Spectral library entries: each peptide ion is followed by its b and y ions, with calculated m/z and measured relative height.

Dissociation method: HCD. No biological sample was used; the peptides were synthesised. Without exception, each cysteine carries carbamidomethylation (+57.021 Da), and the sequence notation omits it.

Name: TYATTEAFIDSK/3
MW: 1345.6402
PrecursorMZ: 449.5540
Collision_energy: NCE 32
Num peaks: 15
147.113 49 y1
231.632 2 y4^2+
234.145 100 y2
265.118 17 b2
305.166 9 y5^2+
336.155 6 b3
349.172 48 y3
405.206 3 y7^2+
437.203 3 b4
462.256 47 y4
538.251 4 b5
609.324 43 y5
667.293 3 b6
680.361 25 y6
809.404 13 y7

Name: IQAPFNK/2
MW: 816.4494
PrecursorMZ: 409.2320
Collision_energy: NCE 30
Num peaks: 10
147.113 9 y1
242.150 54 b2
253.142 15 y4^2+
261.156 47 y2
313.187 9 b3
352.690 2 y6^2+
408.224 18 y3
505.277 91 y4
576.314 100 y5
704.373 23 y6

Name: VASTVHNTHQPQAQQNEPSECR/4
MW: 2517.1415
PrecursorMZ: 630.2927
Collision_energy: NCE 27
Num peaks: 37
171.113 5 b2
175.119 1 y1
258.145 1 b3
324.642 33 y5^2+
335.150 5 y2
359.193 1 b4
434.218 1 b12^3+
446.185 1 y7^2+
457.897 2 b13^3+
464.192 3 y3
474.238 1 b9^2+
500.583 6 b14^3+
510.214 1 y8^2+
538.268 8 b10^2+
543.269 4 b15^3+
551.224 11 y4
581.284 6 b16^3+
595.320 2 b6
624.298 19 b17^3+
648.277 100 y5
650.823 11 b12^2+
686.342 16 b13^2+
687.637 1 y17^3+
709.363 1 b7
722.318 1 y12^2+
750.371 29 b14^2+
777.320 7 y6
814.400 20 b15^2+
871.422 16 b16^2+
891.362 7 y7
935.943 11 b17^2+
947.469 2 b9
1019.421 1 y8
1075.528 6 b10
1300.639 1 b12
1371.676 1 b13
1499.735 1 b14

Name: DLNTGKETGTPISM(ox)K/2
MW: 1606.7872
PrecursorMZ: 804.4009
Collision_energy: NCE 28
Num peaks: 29
147.113 16 y1
229.118 23 b2
294.148 34 y2
343.161 22 b3
381.180 83 y3
444.209 29 b4
494.264 5 y4
501.230 11 b5
554.289 4 y10^2+
557.772 4 b11^2+
582.800 13 y11^2+
591.317 100 y5
629.325 7 b6
633.324 38 y12^2+
690.345 63 y13^2+
692.365 7 y6
746.887 52 y14^2+
749.386 32 y7
758.368 29 b7
850.434 38 y8
859.416 18 b8
916.437 11 b9
979.477 46 y9
1017.485 49 b10
1107.571 11 y10
1164.593 36 y11
1227.622 22 b12
1265.641 11 y12
1314.654 5 b13

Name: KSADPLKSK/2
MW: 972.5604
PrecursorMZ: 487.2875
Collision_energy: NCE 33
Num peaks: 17
147.113 34 y1
216.134 20 b2
234.145 43 y2
287.171 4 b3
362.240 25 y3
402.198 37 b4
414.235 4 b8^2+
423.240 2 y8^2+
475.324 5 y4
499.251 2 b5
572.377 100 y5
612.335 21 b6
687.404 10 y6
740.430 15 b7
758.441 23 y7
827.462 15 b8
845.473 79 y8

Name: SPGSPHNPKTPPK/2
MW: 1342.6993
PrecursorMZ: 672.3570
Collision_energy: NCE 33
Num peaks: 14
242.114 8 b3
244.166 27 y2
329.146 15 b4
341.218 100 y3
442.266 11 y4
508.288 19 y9^2+
550.778 11 b11^2+
580.315 8 y11^2+
628.841 12 y12^2+
667.414 23 y6
677.300 22 b7
1003.496 22 b10
1015.568 27 y9
1159.622 12 y11

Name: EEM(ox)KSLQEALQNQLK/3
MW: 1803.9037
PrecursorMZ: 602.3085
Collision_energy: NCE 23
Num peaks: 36
147.113 18 y1
259.092 5 b2
260.197 8 y2
315.682 11 y5^2+
367.673 3 b6^2+
372.224 22 y6^2+
388.255 5 y3
406.128 1 b3
407.743 13 y7^2+
431.702 7 b7^2+
472.264 7 y8^2+
496.224 14 b8^2+
502.298 41 y4
531.742 27 b9^2+
536.293 11 y9^2+
588.284 11 b10^2+
592.835 3 y10^2+
621.255 1 b5
630.357 100 y5
636.351 1 y11^2+
652.314 3 b11^2+
700.399 7 y12^2+
709.335 2 b12^2+
734.339 5 b6
743.441 84 y6
773.364 4 b13^2+
773.917 19 y13^2+
814.478 44 y7
829.906 5 b14^2+
838.438 2 y14^2+
862.398 4 b7
943.521 37 y8
991.440 3 b8
1062.477 5 b9
1071.579 2 y9
1175.561 2 b10

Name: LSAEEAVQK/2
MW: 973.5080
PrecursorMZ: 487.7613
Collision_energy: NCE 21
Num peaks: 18
147.113 9 y1
201.123 73 b2
272.160 3 b3
275.171 8 y2
352.185 1 y6^2+
374.240 5 y3
387.703 18 y7^2+
401.203 8 b4
431.219 10 y8^2+
445.277 11 y4
530.246 3 b5
574.320 21 y5
601.283 3 b6
700.351 4 b7
703.362 27 y6
774.399 100 y7
828.410 4 b8
861.431 55 y8

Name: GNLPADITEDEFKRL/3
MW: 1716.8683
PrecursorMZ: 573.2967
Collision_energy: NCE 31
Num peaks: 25
132.102 2 y1
172.072 55 b2
282.187 1 y4^2+
285.156 10 b3
288.203 4 y2
346.708 1 y5^2+
382.208 1 b4
404.222 2 y6^2+
416.298 2 y3
468.743 1 y7^2+
519.267 6 y8^2+
563.366 4 y4
568.273 1 b6
575.809 7 y9^2+
633.322 17 y10^2+
668.841 27 y11^2+
692.409 5 y5
717.367 100 y12^2+
773.909 6 y13^2+
807.436 7 y6
936.479 7 y7
1037.526 16 y8
1150.610 4 y9
1265.637 5 y10
1336.674 3 y11

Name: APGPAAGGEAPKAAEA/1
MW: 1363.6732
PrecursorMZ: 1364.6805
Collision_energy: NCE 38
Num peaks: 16
169.097 45 b2
226.119 38 b3
323.171 100 b4
394.208 82 b5
465.246 26 b6
489.267 17 y5
579.289 8 b8
586.320 93 y6
657.357 22 y7
708.331 88 b9
779.368 29 b10
900.442 9 y10
1004.516 11 b12
1075.553 9 b13
1196.591 7 y14
1293.643 12 y15